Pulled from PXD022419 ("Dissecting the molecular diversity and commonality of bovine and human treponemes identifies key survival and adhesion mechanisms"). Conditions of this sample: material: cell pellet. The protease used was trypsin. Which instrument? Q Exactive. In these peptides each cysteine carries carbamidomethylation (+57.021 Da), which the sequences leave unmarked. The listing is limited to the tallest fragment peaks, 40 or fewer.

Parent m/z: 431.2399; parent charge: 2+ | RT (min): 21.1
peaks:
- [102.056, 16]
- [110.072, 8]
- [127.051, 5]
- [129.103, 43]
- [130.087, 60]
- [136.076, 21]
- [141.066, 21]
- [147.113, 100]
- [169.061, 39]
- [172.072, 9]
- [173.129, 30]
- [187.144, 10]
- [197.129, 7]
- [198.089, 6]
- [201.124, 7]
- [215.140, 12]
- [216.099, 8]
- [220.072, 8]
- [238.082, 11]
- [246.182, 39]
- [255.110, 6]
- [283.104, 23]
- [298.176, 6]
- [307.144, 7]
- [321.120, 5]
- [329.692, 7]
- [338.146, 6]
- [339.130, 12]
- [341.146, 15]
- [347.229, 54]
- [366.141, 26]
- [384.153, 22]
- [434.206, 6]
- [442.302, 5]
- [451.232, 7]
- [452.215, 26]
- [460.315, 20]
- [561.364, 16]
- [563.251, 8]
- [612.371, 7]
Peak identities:
a1	102.056
y1-18	129.103
y1-17	130.087
y1	147.113
b2-18	169.061
internal GN	172.072
internal TV-28	173.129
internal TL-28	187.144
internal TL-18	197.129
internal NT-18	198.089
internal TV	201.124
internal TL	215.140
internal NT	216.099
y2	246.182
b3-18	283.104
y6-17(2+)	329.692
y3	347.229
b4-18	384.153
y4-18	442.302
y4	460.315
y5	561.364
Best candidate: EGNTLTVK, probability 99%
Formula: C36H64N10O14
Precursor mass error: +5.7 ppm
Explained intensity: 72%
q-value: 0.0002
Measured neutral mass: 860.465 Da